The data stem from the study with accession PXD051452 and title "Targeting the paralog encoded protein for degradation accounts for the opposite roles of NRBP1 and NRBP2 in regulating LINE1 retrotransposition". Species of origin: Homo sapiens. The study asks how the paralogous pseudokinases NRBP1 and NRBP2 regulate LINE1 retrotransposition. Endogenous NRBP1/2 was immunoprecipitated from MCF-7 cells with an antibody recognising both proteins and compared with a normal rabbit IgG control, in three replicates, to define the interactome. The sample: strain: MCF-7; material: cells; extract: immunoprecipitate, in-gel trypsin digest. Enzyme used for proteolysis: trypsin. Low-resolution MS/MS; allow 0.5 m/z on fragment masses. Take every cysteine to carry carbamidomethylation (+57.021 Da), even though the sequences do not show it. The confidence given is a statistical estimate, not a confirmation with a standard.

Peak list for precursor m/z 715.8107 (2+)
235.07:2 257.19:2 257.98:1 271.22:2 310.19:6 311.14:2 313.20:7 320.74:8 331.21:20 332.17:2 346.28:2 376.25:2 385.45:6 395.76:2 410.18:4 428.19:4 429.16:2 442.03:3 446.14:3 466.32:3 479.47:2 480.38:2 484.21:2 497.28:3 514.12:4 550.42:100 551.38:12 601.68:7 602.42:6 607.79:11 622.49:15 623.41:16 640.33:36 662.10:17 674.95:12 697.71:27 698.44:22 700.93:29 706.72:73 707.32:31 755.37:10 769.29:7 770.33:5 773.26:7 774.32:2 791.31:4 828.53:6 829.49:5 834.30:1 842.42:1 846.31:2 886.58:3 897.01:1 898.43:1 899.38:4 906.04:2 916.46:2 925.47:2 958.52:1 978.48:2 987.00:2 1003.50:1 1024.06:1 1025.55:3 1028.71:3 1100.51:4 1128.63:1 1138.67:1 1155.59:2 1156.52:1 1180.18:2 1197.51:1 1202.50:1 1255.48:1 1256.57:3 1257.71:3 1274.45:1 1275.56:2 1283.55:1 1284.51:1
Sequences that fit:
- (+42.01)-SSDGGSEEPPDRR - strong, 85%
Molecular formula: C55H87N19O26 | Precursor error: -0.1 ppm | Matched intensity: 53% | Backbone bonds with an ion: 6 of 12 | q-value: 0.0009 | Protein's organism: Homo sapiens | Neutral mass: 1429.607 Da
Peak labels: 313.20 (y2-18), 331.21 (y2), 550.42 (y10^2+), 607.79 (y11^2+), 622.49 (y5-18), 623.41 (y5-17), 640.33 (y5), 662.10 (b7), 706.72 (p-18^2+), 769.29 (y6), 773.26 (b8-18), 774.32 (b8-18 isotope), 791.31 (b8), 1025.55 (y9-17), 1100.51 (b11), 1256.57 (b12)